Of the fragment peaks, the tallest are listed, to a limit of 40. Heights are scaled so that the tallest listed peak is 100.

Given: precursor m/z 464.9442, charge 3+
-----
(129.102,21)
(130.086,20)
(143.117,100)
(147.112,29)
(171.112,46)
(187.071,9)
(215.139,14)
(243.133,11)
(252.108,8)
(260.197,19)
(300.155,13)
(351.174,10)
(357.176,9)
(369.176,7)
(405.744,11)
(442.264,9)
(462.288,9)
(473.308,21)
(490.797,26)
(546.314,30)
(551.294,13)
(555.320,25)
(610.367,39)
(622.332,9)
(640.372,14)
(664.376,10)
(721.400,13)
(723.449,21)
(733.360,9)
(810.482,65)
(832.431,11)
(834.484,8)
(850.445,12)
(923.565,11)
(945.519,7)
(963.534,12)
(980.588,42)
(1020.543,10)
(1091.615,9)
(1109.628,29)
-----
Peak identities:
  147.112 y(1) +K
  260.197 y(2) +L
  473.308 y(4) +NV
  610.367 y(5) +H
  723.449 y(6) +L
  810.482 y(7) +S
  405.744 y(7)^2
  923.565 y(8) +L
  462.288 y(8)^2
  980.588 y(9) +G
  490.797 y(9)^2
  1109.628 y(10) +E
  555.320 y(10)^2
  640.372 y(12)^2 +GI
  171.112 b(2) +LG
  129.102 y(1)-18
  130.086 y(1)-17
  1091.615 y(10)-18
  546.314 y(10)-18^2
  143.117 a(2)
  187.071 int EG
  215.139 int IE-28
  243.133 int IE
  252.108 int HN
  300.155 int GIE
  351.174 int HNV
  357.176 int GIEG
Best candidate: LGIEGLSLHNVLK
Chance of being right: 99%
Competing matches: none close
Modified residues: none | Precursor error: -2.1 ppm | Share of listed intensity explained: 84% | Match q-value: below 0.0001 | Source protein: UDP-glucose:glycoprotein glucosyltransferase 1 (UGGT1, Q9NYU2) | Location: 427-439 | Organism: Homo sapiens | Measured neutral mass: 1391.811 Da | Order not fixed by the main ion series: N10-V11

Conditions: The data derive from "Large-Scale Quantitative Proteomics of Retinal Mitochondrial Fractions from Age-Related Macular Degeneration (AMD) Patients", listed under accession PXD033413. organism=Homo sapiens. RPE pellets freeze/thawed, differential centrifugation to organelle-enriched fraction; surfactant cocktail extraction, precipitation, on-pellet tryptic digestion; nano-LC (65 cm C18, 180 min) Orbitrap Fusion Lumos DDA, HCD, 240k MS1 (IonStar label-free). Recorded for this sample: material: retinal pigment epithelium, organelle-enriched fraction; clinical group: no AMD (Minnesota Grading System stage 1). Digestion was done with trypsin. The instrument in this experiment was Orbitrap Fusion Lumos.